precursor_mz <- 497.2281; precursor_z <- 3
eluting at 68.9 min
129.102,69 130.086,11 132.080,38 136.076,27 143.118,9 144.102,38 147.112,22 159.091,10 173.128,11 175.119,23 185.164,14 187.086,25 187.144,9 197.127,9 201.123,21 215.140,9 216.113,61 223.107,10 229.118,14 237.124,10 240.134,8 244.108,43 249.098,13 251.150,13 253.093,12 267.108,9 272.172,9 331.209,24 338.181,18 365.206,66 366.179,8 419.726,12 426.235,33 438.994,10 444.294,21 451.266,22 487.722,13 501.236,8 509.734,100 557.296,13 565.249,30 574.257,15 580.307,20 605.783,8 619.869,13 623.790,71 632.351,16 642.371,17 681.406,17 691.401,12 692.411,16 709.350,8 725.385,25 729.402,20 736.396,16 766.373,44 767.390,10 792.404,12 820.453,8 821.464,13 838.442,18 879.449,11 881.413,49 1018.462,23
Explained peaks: 175.119 (y1 +R), 338.181 (y2 +Y), 451.266 (y3 +I), 580.307 (y4 +E), 709.350 (y5 +E), 766.373 (y6 +G), 1018.462 (y8 +HD), 509.734 (y8++), 574.257 (y9++ +E), 623.790 (y10++ +V), 244.108 (b2 +GW), 565.249 (y9-H2O++), 216.113 (a2), 201.123 (VE-CO internal), 229.118 (VE internal), 249.098 (EH-H2O internal), 253.093 (HD internal), 267.108 (EH internal), 366.179 (VEH internal), 136.076 (imm Y), 159.091 (imm W)
Candidate: GWVEHDGEEIYR
Conf.: 99%
Runners-up: none
Modifications: none
Elemental formula: C66H92N18O22
Error: -0.6 ppm
Matched intensity: 43%
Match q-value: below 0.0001
Precursor neutral mass: 1488.662 Da

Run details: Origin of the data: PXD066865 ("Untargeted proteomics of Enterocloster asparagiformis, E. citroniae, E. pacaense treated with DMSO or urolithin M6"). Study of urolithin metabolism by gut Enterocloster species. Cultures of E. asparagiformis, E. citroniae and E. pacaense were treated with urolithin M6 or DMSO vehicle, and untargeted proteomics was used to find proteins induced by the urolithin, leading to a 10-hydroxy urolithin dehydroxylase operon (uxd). Recorded for this sample: material: cell lysate; treatment: vehicle (DMSO); time: 4 h. The proteins had been digested by trypsin. Measured on Orbitrap Fusion.